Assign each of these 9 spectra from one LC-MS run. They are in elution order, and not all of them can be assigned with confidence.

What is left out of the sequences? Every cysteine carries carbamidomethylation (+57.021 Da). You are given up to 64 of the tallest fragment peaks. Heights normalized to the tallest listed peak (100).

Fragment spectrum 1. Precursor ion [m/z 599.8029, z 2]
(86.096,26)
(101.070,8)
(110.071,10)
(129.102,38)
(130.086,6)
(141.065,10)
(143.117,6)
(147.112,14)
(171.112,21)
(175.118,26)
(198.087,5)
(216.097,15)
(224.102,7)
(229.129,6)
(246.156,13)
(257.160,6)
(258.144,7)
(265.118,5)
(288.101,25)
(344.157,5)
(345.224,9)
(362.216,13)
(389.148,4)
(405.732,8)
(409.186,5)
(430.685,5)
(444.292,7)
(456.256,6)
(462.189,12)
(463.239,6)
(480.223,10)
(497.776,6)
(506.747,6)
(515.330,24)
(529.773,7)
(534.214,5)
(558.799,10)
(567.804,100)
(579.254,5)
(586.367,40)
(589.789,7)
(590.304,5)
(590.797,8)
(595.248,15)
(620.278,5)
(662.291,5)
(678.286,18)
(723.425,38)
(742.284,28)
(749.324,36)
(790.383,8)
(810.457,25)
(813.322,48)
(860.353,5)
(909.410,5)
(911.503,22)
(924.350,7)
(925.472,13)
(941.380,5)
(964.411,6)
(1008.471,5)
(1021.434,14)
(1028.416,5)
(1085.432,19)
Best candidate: (+26.02)-GGM(+15.99)TSHAAVVAR
Confidence: high
Other contenders: none close
Backbone bonds with an ion: 10 of 11
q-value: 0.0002
Observed mass: 1197.591 Da
Peak labels: 110.071 [imm(H)]; 141.065 [b2]; 175.118 [y1]; 224.102 [b3-CH4SO]; 229.129 [y2-NH3]; 246.156 [y2]; 288.101 [b3]; 345.224 [y3]; 362.216 [y7²⁺]; 389.148 [b4]; 405.732 [y8²⁺]; 444.292 [y4]; 456.256 [y9²⁺]; 497.776 [y10-CH4SO²⁺]; 515.330 [y5]; 529.773 [y10²⁺]; 567.804 [precursor-CH4SO²⁺]; 586.367 [y6]; 590.797 [precursor-H2O²⁺]; 620.278 [b7-CH4SO]; 723.425 [y7]; 790.383 [b9-CH4SO]; 810.457 [y8]; 911.503 [y9]

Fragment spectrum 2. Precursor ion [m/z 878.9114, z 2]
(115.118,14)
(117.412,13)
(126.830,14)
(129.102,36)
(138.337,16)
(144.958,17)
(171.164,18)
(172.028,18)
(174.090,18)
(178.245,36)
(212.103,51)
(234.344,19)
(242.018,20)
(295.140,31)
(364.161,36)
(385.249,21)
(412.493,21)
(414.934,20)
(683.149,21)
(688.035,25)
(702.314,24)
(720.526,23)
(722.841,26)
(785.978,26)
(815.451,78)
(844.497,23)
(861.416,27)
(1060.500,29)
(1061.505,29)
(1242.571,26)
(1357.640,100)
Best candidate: NPTSPEAGTLEVM(+15.99)H(+15.99)NK
Confidence: very low
Other contenders: none close
Observed mass: 1755.808 Da
Peak labels: 129.102 [y1-H2O]; 212.103 [b2]; 295.140 [b3-H2O]; 722.841 [y13²⁺]; 1060.500 [y9]; 1061.505 [y9 M+1]; 1242.571 [y11-H2O]; 1357.640 [y12]

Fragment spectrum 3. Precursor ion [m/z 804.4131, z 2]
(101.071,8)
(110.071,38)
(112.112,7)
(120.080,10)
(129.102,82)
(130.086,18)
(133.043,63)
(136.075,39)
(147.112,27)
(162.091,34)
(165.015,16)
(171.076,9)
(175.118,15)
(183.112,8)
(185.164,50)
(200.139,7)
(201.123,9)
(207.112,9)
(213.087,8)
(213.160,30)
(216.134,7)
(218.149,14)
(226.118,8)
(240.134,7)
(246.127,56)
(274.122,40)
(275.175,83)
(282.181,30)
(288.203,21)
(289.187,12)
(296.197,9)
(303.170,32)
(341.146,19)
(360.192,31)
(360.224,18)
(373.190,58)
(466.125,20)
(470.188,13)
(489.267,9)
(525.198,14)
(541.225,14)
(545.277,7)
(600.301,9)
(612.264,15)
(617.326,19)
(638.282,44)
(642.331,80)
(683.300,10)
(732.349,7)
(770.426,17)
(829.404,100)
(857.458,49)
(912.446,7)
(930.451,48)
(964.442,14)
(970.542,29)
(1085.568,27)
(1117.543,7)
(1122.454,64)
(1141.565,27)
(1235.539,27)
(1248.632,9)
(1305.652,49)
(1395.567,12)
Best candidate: (+26.02)-IYGYDISKPANNAR
Confidence: high
Other contenders: none close
Backbone bonds with an ion: 10 of 13
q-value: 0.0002
Organism: Prevotella intermedia
Observed mass: 1606.812 Da
Peak labels: 112.112 [a1]; 136.075 [imm(Y)]; 175.118 [y1]; 275.175 [a2]; 303.170 [b2]; 360.192 [b3]; 545.277 [y5]; 638.282 [b5]; 642.331 [y6]; 770.426 [y7]; 857.458 [y8]; 970.542 [y9]; 1085.568 [y10]; 1248.632 [b11]; 1305.652 [y12]

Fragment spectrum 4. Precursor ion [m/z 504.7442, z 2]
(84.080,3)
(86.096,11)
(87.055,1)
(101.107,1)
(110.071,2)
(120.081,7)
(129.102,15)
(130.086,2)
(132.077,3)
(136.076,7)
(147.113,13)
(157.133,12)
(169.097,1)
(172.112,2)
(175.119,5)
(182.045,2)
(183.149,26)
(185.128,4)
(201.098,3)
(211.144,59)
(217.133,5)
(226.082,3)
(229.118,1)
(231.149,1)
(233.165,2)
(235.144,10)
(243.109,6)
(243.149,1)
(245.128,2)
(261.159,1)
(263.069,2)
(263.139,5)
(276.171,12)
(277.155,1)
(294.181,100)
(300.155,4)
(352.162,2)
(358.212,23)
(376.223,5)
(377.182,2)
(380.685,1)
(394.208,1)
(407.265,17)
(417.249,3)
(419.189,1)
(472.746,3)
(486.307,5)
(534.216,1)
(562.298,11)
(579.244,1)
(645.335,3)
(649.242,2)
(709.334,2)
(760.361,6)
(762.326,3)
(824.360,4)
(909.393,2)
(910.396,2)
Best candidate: unidentified
Observed mass: 1007.474 Da

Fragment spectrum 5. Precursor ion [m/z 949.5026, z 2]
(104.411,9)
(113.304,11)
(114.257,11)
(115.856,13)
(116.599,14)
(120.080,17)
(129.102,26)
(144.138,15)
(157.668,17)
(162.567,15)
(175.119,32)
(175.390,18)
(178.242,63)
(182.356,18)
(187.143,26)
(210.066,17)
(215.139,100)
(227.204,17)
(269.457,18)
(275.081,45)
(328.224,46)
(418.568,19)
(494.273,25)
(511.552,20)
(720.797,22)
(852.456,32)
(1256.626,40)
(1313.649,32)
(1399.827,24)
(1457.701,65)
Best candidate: TLIIGSGP(+15.99)AGYTAAIYASR
Confidence: very low
Other contenders: none close
Observed mass: 1896.991 Da
Peak labels: 175.119 [y1]; 187.143 [a2]; 215.139 [b2]; 328.224 [b3]; 852.456 [y8]; 1256.626 [y12]; 1313.649 [y13]; 1457.701 [y15]

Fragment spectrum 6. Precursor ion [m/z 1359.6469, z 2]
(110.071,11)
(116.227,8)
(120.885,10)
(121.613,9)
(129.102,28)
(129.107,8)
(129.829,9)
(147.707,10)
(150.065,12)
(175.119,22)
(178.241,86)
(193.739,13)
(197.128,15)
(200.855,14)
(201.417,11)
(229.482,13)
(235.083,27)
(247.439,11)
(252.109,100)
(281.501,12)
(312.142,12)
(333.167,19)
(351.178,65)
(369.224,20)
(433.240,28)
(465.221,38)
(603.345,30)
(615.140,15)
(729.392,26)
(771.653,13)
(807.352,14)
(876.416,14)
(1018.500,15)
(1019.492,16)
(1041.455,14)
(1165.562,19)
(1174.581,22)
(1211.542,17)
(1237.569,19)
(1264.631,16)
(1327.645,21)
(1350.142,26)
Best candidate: NHVNPDEVLFVVDSM(+15.99)TGQDAVNTAK with an M+2 precursor
Confidence: high
Other contenders: none close
Backbone bonds with an ion: 8 of 24
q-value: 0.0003
Organism: Prevotella intermedia
Observed mass: 2717.279 Da (M+2 peak)
Peak labels: 110.071 [imm(H)]; 129.102 [y1-H2O]; 235.083 [b2-NH3]; 252.109 [b2]; 333.167 [b3-H2O]; 351.178 [b3]; 433.240 [y4]; 465.221 [b4]; 603.345 [y6]; 1018.500 [b9]; 1165.562 [b10]; 1264.631 [b11]; 1350.142 [precursor-NH3²⁺]

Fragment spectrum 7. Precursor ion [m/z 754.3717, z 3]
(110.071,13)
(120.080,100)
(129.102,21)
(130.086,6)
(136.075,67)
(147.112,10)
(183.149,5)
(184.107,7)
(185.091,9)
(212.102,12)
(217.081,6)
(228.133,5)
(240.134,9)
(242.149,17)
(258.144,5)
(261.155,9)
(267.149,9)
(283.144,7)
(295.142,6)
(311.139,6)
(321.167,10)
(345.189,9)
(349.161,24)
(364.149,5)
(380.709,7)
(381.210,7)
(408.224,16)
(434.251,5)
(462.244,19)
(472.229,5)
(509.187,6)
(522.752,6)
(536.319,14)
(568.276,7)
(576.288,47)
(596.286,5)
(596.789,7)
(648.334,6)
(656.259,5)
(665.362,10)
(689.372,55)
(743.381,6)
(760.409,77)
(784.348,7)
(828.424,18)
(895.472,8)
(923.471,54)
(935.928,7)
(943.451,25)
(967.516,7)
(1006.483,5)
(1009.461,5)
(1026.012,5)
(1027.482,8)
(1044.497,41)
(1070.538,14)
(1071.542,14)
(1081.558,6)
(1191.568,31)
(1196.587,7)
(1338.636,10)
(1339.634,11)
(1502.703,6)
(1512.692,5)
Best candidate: (+26.02)-NAHLNIAYFFTDYEKFNK
Confidence: high
Other contenders: none close
Backbone bonds with an ion: 16 of 17
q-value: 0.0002
Observed mass: 2260.093 Da
Peak labels: 110.071 [imm(H)]; 120.080 [imm(F)]; 129.102 [y1-H2O]; 130.086 [y1-NH3]; 136.075 [imm(Y)]; 147.112 [y1]; 184.107 [a2]; 212.102 [b2]; 217.081 [internal TD]; 228.133 [internal LN]; 240.134 [internal EK-H2O]; 258.144 [internal EK]; 261.155 [y2]; 267.149 [internal FF-CO]; 283.144 [internal YF-CO]; 295.142 [internal FF]; 311.139 [internal YF]; 321.167 [a3]; 345.189 [b6²⁺]; 349.161 [b3]; 364.149 [internal FTD]; 380.709 [b7²⁺]; 408.224 [y3]; 434.251 [a4]; 462.244 [b4]; 472.229 [y7²⁺]; 509.187 [internal TDYE]; 522.752 [y8²⁺]; 536.319 [y4]; 568.276 [internal YEKF]; 576.288 [b5]; 596.286 [y9²⁺]; 596.789 [y9²⁺ M+1]; 648.334 [y5-NH3]; 665.362 [y5]; 689.372 [b6]; 743.381 [b7-NH3]; 760.409 [b7]; 828.424 [y6]; 895.472 [a8]; 923.471 [b8]; 943.451 [y7]; 1044.497 [y8]; 1070.538 [b9]; 1071.542 [b9 M+1]; 1191.568 [y9]; 1338.636 [y10]; 1339.634 [y10 M+1]

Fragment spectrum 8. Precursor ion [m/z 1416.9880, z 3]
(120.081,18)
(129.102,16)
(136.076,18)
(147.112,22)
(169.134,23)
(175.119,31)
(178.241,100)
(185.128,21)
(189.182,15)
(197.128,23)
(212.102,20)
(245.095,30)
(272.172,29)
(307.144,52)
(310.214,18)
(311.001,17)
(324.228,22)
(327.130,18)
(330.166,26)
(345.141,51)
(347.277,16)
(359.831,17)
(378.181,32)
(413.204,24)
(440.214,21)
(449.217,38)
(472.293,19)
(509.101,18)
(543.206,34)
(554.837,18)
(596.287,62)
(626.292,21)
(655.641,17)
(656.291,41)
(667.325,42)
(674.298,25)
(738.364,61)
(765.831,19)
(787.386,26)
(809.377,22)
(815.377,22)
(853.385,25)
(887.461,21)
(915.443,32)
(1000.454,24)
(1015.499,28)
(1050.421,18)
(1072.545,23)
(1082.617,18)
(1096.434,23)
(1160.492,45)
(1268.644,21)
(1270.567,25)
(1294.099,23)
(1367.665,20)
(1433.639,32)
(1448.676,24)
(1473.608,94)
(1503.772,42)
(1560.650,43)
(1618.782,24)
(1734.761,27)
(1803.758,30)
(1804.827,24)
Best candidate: SEQTDLLQVLYGRN(+0.98)GESPM(+15.99)PVIAATSPTDCFDAAFAACK with an M+1 precursor
Confidence: high
Other contenders: none close
Backbone bonds with an ion: 19 of 38
Observed mass: 4247.942 Da (M+1 peak)
Peak labels: 120.081 [imm(F)]; 129.102 [y1-H2O]; 136.076 [imm(Y)]; 147.112 [y1]; 169.134 [internal PV-CO]; 185.128 [internal IA]; 197.128 [internal PV]; 245.095 [internal PM(+15.99)]; 307.144 [y2]; 310.214 [internal PVI]; 327.130 [b3-H2O]; 330.166 [internal TDL]; 345.141 [b3]; 378.181 [y3]; 449.217 [y4]; 543.206 [b5-H2O]; 596.287 [y5]; 656.291 [b6-H2O]; 667.325 [y6]; 674.298 [b6]; 738.364 [y7]; 787.386 [b7]; 853.385 [y8]; 915.443 [b8]; 1000.454 [y9]; 1160.492 [y10]; 1473.608 [y13]; 1503.772 [b13]; 1560.650 [y14]; 1618.782 [b14]; 1803.758 [y17]

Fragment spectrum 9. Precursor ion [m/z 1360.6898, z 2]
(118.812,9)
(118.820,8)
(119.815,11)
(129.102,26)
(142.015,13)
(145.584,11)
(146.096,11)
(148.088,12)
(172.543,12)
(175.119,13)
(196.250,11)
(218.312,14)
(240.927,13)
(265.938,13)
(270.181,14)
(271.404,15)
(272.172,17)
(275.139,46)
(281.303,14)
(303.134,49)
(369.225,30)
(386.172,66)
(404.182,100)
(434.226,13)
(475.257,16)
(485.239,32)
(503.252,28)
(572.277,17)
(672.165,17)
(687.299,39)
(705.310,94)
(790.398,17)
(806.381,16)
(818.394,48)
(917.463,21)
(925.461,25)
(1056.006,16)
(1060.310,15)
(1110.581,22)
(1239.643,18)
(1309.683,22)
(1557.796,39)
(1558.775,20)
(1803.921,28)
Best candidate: (+26.02)-EFTVSDLVFVTFAQGKYNLTSEAK
Confidence: low
Other contenders: none close
Observed mass: 2719.365 Da
Peak labels: 129.102 [y1-H2O]; 275.139 [a2]; 303.134 [b2]; 386.172 [b3-H2O]; 404.182 [b3]; 434.226 [y4]; 475.257 [a4]; 485.239 [b4-H2O]; 503.252 [b4]; 572.277 [b5-H2O]; 687.299 [b6-H2O]; 705.310 [b6]; 790.398 [a7]; 818.394 [b7]; 917.463 [b8]; 925.461 [y8]; 1110.581 [y10]; 1309.683 [y12]; 1557.796 [y14]; 1803.921 [y16]

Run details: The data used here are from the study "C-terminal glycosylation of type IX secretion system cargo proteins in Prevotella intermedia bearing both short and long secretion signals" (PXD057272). Species sampled: Prevotella intermedia ATCC 25611 = DSM 20706. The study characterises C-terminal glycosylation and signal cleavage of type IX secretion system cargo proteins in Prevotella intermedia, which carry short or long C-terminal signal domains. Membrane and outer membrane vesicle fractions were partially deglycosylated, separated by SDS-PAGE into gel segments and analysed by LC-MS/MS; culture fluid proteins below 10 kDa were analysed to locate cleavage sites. Recorded for this sample: strain: ATCC 25611; medium: brain-heart infusion and tryptic soy broth with hemin, vitamin K and cysteine; time: 24 h growth. Proteolysis was carried out with trypsin. Acquisition was done on Orbitrap Fusion Lumos.